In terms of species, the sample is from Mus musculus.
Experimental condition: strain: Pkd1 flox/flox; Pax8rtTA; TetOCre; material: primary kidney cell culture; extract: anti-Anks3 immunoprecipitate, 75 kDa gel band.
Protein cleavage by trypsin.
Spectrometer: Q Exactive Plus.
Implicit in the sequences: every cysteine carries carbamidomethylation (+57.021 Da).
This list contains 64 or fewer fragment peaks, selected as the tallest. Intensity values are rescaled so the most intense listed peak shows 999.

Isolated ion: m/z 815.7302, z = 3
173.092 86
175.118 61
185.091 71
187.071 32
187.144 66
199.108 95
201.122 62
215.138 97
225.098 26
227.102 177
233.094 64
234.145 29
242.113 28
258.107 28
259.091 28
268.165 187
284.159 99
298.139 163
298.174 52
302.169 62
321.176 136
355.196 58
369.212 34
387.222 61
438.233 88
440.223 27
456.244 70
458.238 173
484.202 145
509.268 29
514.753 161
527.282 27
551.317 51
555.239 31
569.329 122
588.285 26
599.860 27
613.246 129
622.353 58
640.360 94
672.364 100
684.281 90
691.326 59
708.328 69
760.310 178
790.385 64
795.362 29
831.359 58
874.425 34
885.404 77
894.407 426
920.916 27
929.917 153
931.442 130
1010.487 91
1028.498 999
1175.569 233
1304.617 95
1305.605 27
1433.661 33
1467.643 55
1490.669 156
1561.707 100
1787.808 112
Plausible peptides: {"ATLTSLAPEAGEEFPGSDTIHSSK": "99%"}
Calculated monoisotopic mass: 2444.1707 Da
Error: -0.8 ppm
Share of listed intensity explained: 82%
Bond coverage: 16 of 23
Protein match: E3 ubiquitin-protein ligase RNF169 (Rnf169, E9Q7F2)
Location: 437-460
Protein's organism: Mus musculus
Measured neutral mass: 2444.169 Da
Order not fixed by the main ion series: A1-T2, L3-T4, S5-L6, P8-E9, S17-D18, T19-I20, S23-K24
Matched peaks:
y2 +SK: 234.145
y3 +S: 321.176
y4 +H: 458.238
y6 +TI: 672.364
y8 +SD: 874.425
y9 +G: 931.442
y10 +P: 1028.498
y10++: 514.753
y11 +F: 1175.569
y11++: 588.285
y12 +E: 1304.617
y13 +E: 1433.661
y14 +G: 1490.669
y15 +A: 1561.707
y17 +PE: 1787.808
y17++: 894.407
y18++ +A: 929.917
b2 +AT: 173.092
b4 +LT: 387.222
y4-H2O: 440.223
y10-H2O: 1010.487
y13-H2O++: 708.328
y17-H2O++: 885.404
y18-H2O++: 920.916
b3-H2O: 268.165
b4-H2O: 369.212
b5-H2O: 456.244
b6-H2O: 569.329
b7-H2O: 640.360
int GE: 187.071
int TL-CO: 187.144
int PE-CO: 199.108
int SL: 201.122
int TL: 215.138
int HS: 225.098
int PE: 227.102
int PGS: 242.113
int EAG: 258.107
int EE: 259.091
int LTS-H2O: 284.159
int APE: 298.139
int LTS: 302.169
int PEAGE: 484.202
int PEAGEE: 613.246